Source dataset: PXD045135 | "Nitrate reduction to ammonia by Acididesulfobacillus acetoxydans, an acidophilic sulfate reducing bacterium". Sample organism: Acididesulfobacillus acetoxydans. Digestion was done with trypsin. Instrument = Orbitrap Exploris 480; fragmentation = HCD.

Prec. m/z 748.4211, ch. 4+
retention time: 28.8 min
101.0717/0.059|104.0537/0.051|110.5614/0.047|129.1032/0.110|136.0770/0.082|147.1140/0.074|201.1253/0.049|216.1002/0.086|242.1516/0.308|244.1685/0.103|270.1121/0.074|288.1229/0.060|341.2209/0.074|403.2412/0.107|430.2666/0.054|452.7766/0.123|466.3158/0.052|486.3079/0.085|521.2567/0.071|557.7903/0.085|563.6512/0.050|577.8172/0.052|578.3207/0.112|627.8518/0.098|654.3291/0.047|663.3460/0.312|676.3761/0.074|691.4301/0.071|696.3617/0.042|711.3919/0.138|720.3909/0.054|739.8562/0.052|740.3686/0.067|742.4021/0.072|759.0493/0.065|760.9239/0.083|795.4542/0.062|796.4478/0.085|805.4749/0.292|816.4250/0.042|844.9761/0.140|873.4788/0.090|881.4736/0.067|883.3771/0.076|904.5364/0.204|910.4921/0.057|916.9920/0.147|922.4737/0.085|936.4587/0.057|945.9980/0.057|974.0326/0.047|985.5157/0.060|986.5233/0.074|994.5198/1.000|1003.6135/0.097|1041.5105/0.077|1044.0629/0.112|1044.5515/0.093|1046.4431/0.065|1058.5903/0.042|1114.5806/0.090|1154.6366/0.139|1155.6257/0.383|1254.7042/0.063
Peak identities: 795.4542 is y(14) 2+ | 881.4736 is y(16) 2+ | 945.9980 is y(17) 2+ | 994.5198 is y(18) 2+ | 663.3460 is y(18) 3+ | 1044.0629 is y(19) 2+ | 696.3617 is y(19) 3+ | 466.3158 is b(4) | 691.4301 is b(7) | 805.4749 is b(8) | 403.2412 is b(8) 2+ | 904.5364 is b(9) | 452.7766 is b(9) 2+ | 1003.6135 is b(10) | 985.5157 is y(18)-H2O 2+ | 101.0717 is imm(Q)
First choice: RPVLPGANVVPEGDELKRGDFLLGQGTR
Certainty: 0.90
Modifications: none
Calculated mass: 2989.6098 Da
Share of listed intensity explained: 39%
Bonds covered: 8 of 27
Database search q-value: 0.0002
Organism: Acididesulfobacillus acetoxydans
Residues whose order the peaks leave open: R1-L4, P5-A7, G13-D14, E15-R28